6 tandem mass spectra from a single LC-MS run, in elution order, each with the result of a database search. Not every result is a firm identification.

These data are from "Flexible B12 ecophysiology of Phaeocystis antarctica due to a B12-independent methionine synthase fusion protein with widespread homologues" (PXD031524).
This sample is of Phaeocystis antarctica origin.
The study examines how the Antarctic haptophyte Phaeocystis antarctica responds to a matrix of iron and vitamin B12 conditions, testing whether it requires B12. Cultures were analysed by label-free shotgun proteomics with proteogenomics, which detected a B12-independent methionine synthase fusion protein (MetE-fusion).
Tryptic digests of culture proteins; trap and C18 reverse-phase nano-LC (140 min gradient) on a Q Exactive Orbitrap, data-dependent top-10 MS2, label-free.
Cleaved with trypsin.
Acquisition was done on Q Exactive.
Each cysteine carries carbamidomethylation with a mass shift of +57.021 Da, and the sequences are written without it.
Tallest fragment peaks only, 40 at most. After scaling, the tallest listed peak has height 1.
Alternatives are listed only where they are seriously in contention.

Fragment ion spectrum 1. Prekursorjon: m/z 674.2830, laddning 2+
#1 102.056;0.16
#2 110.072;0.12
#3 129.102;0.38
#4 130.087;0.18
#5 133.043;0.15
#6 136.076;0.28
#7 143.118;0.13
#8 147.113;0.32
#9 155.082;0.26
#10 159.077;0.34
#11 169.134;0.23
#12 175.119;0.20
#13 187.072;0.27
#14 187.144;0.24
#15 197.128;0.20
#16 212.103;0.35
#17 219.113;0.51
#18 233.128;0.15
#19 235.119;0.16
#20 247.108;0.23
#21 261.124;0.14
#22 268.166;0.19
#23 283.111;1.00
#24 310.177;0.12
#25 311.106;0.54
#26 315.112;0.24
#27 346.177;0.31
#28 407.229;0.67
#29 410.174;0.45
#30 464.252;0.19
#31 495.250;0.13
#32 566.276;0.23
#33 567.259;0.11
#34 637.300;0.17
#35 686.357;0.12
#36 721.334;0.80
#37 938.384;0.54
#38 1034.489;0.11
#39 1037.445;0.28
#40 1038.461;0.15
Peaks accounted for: [(129.102, "y1-H2O+"), (130.087, "y1-NH3+"), (133.043, "immonium C(cam)"), (136.076, "immonium Y"), (147.113, "y1+"), (155.082, "PG internal"), (233.128, "PY-CO internal"), (247.108, "b2-CH4SO+"), (261.124, "PY internal"), (283.111, "a2+"), (310.177, "y2+"), (311.106, "b2+"), (315.112, "GCP internal"), (346.177, "b3-CH4SO+"), (407.229, "y3+"), (410.174, "b3+"), (567.259, "y4+"), (721.334, "y6+"), (938.384, "y8+"), (1037.445, "y9+")]
Sequence: M[Oxidation]YVGCPGCPYK
ID confidence: likely, 75%

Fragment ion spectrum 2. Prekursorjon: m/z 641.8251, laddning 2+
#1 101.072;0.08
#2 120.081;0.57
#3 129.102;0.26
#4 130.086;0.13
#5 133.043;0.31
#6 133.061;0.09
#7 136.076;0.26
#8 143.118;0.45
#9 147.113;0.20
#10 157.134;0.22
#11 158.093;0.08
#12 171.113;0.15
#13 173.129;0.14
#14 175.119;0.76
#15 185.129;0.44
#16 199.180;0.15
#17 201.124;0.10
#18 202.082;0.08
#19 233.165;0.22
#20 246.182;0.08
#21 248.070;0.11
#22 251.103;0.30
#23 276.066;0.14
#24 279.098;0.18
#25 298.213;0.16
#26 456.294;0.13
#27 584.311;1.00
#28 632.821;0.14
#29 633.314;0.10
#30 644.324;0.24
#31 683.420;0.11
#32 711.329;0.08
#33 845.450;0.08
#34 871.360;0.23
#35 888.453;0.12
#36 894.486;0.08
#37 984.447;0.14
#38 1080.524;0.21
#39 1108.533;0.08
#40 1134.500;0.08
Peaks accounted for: [(129.102, "y1-H2O+"), (130.086, "y1-NH3+"), (133.043, "immonium C(cam)"), (136.076, "immonium Y"), (147.113, "y1+"), (157.134, "a2+"), (185.129, "b2+"), (298.213, "b3+"), (632.821, "precursor-NH3++"), (711.329, "y6+"), (871.360, "y7+"), (984.447, "y8+")]
Sequence: IALLCYENGTK as its M+1 isotope
ID confidence: very likely, 90%

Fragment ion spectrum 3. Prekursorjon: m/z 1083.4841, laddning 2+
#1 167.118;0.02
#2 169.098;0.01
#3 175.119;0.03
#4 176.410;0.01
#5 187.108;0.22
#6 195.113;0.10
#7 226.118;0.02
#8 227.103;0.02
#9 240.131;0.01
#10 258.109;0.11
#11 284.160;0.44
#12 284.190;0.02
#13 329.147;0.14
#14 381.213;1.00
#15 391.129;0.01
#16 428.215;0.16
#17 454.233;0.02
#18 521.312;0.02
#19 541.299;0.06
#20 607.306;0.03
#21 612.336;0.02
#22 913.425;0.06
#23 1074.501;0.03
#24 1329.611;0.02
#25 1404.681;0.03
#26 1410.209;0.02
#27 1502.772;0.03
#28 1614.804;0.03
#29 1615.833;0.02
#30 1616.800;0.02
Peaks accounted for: [(167.118, "PP-CO internal"), (169.098, "y2-H2O+"), (187.108, "y2+"), (195.113, "PP internal"), (227.103, "EP internal"), (258.109, "b3+"), (284.160, "y3+"), (329.147, "b4+"), (381.213, "y4+"), (428.215, "b5+"), (541.299, "b6+"), (607.306, "y6+"), (612.336, "b7+"), (913.425, "b10+")]
Sequence: DAAAVIADDAMGDVDEPEPPPA
ID confidence: very likely, 90%

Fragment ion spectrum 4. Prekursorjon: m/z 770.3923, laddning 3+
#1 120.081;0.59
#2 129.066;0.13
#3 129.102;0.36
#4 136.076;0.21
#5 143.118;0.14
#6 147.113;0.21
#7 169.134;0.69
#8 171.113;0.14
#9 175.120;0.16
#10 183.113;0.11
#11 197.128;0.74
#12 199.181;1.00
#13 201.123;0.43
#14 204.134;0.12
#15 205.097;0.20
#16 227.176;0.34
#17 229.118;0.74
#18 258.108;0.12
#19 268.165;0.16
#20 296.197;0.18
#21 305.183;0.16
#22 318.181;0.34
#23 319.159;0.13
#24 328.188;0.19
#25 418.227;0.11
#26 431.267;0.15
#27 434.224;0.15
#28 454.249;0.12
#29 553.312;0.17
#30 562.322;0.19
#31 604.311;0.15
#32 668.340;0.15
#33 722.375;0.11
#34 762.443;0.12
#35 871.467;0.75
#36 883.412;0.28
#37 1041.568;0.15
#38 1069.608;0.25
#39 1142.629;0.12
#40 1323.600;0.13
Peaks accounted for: [(120.081, "immonium F"), (129.102, "y1-H2O+"), (147.113, "y1+"), (199.181, "a2+"), (227.176, "b2+"), (268.165, "GLP internal"), (296.197, "PVV internal"), (305.183, "y3+"), (318.181, "IFG internal"), (431.267, "b4+"), (434.224, "y4+"), (562.322, "y5+"), (762.443, "y7+"), (883.412, "y16++"), (1323.600, "y12+")]
Sequence: LIFGLPVVM[Oxidation]DTDDDSIKEGTK
ID confidence: very likely, 85%

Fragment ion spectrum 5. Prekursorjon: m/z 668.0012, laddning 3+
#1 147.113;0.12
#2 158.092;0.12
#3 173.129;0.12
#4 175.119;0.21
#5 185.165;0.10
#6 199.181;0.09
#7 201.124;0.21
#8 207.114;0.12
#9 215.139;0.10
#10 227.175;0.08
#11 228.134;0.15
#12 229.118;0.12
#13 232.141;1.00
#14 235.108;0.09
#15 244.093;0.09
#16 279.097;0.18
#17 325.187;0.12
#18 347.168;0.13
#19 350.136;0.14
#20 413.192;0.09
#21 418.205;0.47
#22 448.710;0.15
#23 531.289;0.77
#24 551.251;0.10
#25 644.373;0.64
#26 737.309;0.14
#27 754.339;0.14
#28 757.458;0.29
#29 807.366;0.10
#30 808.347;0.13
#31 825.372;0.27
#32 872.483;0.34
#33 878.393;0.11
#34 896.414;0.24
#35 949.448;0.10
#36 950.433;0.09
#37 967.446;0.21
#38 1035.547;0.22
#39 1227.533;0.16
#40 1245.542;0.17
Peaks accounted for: [(158.092, "y1-NH3+"), (175.119, "y1+"), (232.141, "y2+"), (807.366, "b8-H2O+"), (825.372, "b8+"), (896.414, "y16++")]
Sequence: LPPDSPMSR[Methyl]AEADFLEGR
ID confidence: long shot, 5%
Other candidates: LPPDSPMSRAEAD[Methyl]FLEGR (long shot, 5%); LPPDSPMSRAE[Methyl]ADFLEGR (long shot, 5%); LPPDSPMSRAEADFLE[Methyl]GR (long shot, 5%)
The fragments leave the site open.

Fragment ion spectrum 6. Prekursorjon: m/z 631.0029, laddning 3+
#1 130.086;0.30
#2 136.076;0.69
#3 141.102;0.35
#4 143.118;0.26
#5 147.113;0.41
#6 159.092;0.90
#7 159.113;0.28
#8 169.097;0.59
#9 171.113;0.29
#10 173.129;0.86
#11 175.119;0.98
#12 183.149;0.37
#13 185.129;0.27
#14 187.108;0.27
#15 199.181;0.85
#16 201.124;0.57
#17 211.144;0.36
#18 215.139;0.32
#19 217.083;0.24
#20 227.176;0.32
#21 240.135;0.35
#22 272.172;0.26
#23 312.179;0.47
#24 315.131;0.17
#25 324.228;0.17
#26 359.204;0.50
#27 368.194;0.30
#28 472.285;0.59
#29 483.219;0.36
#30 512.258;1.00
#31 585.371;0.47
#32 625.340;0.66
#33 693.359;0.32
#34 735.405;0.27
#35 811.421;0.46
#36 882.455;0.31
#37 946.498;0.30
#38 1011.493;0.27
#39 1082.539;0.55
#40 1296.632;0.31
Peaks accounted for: [(141.102, "PA-CO internal"), (143.118, "VA-CO internal"), (159.092, "immonium W"), (169.097, "PA internal"), (171.113, "VA internal"), (175.119, "y1+"), (183.149, "LP-CO internal"), (185.129, "IA internal"), (199.181, "a2+"), (211.144, "LP internal"), (227.176, "b2+"), (240.135, "PAA internal"), (312.179, "y2+"), (315.131, "AQD internal"), (324.228, "b3+"), (368.194, "PAAQ internal"), (483.219, "PAAQD internal"), (512.258, "y4+"), (625.340, "y5+"), (811.421, "y6+"), (882.455, "y7+"), (1011.493, "y8+"), (1082.539, "y9+"), (1296.632, "y11+")]
Sequence: LLPAAQDVAEAWIAEHR as its M+1 isotope
ID confidence: near certain, 99%